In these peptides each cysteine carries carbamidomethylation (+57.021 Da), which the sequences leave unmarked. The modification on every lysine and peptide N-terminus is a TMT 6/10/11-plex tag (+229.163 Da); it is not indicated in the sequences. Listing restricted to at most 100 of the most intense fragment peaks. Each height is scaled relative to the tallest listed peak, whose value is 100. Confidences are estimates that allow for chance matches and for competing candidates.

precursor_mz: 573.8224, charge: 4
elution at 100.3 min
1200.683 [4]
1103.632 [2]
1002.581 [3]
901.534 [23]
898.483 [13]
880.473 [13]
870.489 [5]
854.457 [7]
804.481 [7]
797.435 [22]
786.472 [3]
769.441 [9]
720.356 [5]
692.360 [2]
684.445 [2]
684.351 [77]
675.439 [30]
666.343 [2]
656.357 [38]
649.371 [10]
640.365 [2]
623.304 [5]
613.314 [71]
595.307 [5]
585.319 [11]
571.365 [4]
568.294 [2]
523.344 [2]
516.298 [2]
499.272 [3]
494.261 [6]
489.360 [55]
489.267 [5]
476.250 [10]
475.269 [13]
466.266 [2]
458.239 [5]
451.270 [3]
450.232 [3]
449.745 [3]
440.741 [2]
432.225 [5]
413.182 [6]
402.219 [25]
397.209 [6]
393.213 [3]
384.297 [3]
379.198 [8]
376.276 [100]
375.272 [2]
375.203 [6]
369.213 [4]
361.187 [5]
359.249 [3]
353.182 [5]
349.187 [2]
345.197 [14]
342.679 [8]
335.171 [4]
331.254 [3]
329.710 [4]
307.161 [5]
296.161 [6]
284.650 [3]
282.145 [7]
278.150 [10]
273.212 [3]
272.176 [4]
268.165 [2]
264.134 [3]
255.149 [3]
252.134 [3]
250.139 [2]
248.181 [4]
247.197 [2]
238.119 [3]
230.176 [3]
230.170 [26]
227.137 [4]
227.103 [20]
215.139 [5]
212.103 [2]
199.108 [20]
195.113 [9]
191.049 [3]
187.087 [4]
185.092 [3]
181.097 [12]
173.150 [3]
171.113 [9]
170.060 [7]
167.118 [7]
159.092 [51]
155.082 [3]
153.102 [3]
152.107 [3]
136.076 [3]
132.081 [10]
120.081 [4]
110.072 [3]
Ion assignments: y1 376.28; b5 684.35; b4 613.31; y2 489.36; imm W 159.09; a5 656.36; y3 675.44; whole tag 230.17; b2 402.22; y5 901.53; b6 797.44; int(TP) 199.11; int(PE) 227.10; b1 345.20; b7 898.48; b7-H2O 880.47; int(TP-H2O) 181.10; a4 585.32; int(TPP-H2O) 278.15; y9²⁺ 649.37; int(TP-CO) 171.11; a6 769.44; int(PP) 195.11; int(PP-CO) 167.12; y4 804.48; int(PPPTT) 494.26; int(PEW) 413.18; int(PPTT) 397.21; int(TPP) 296.16; a7 870.49; int(PPTTPE) 623.30; int(LT) 215.14; b4-H2O 595.31; y8 1200.68; y3-NH3²⁺ 329.71; y4-H2O 786.47; int(TPPP) 393.21; b3 499.27; int(GP) 155.08; y6 1002.58; y1-NH3 359.25; y5²⁺ 451.27; int(PN) 212.10; y9-H2O²⁺ 640.37; y7 1103.63; b5-H2O 666.34
Potential peptides:
1. DGPNALTPPPTTPEWIK 99%
Chemical formula: C100[13C]8H168N22[15N]2O30 | Monoisotopic mass: 2291.2567 Da | Mass error: +1.6 ppm | Matched intensity: 77% | Bond coverage: 16 of 16 | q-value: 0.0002 | Protein match: Sodium/potassium-transporting ATPase subunit alpha-1 (ATP1A1, P05023) | Residues: 75-91 | Order not shown by the fragments: none

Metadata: Sample from Homo sapiens. Recorded for this sample: run type: fraction series; material: cells; fraction: 5. The digest was prepared with trypsin. Data were collected with HCD fragmentation on Q Exactive HF.